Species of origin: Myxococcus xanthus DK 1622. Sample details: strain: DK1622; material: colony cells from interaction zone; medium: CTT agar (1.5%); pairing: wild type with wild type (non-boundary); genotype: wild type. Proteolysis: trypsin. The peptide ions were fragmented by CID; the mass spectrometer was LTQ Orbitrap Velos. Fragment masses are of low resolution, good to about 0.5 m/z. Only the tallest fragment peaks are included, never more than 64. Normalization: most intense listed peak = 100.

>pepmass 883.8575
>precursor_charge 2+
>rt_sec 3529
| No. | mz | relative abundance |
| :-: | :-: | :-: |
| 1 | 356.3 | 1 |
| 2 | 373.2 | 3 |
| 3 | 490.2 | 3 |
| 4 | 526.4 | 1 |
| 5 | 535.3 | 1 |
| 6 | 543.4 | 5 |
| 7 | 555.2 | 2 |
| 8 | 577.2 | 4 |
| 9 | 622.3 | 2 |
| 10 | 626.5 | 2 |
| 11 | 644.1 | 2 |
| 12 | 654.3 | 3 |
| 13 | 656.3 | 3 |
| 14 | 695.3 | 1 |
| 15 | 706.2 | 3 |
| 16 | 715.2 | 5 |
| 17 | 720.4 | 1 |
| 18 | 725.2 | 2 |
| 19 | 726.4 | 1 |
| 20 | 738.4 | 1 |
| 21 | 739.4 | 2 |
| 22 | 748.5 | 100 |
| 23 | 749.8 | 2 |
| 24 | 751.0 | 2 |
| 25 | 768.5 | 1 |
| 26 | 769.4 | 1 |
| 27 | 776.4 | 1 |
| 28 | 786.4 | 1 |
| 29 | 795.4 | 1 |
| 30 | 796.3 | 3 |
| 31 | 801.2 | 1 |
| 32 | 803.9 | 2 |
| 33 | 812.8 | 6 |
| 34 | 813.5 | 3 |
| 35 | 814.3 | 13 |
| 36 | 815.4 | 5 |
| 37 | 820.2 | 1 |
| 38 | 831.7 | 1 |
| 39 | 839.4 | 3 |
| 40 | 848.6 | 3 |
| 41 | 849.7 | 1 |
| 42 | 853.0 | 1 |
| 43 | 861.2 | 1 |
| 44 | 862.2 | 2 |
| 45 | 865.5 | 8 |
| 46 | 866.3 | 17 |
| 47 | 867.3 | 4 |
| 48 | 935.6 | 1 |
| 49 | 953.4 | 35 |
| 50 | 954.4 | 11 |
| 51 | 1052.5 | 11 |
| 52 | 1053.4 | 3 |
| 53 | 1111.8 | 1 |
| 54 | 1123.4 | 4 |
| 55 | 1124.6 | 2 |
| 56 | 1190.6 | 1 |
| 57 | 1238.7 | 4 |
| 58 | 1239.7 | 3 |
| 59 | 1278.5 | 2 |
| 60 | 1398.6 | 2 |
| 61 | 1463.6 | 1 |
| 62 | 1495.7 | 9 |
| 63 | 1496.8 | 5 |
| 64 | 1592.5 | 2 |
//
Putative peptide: AAEPC(cam)DAVSC(cam)ESWER
Confidence in the match: 99%
Chemical formula: C71H107N21O28S2 | Calculated monoisotopic mass: 1765.7036 Da | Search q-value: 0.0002 | Precursor neutral mass: 1765.700 Da
Fragment matches: 748.5 = y12++, 953.4 = y7, 866.3 = y6, 814.3 = b8, 1052.5 = y8, 954.4 = y7 isotope, 1495.7 = y12, 812.8 = y13++, 815.4 = b8 isotope, 715.2 = b7, 1496.8 = y12 isotope, 1123.4 = y9, 867.3 = y6 isotope, 577.2 = y4, 490.2 = y3, 1053.4 = y8 isotope, 796.3 = b8-H2O, 839.4 = y14-H2O++, 848.6 = y14++, 706.2 = y5, 644.1 = b6, 739.4 = y12-H2O++, 1124.6 = y9 isotope, 1592.5 = b14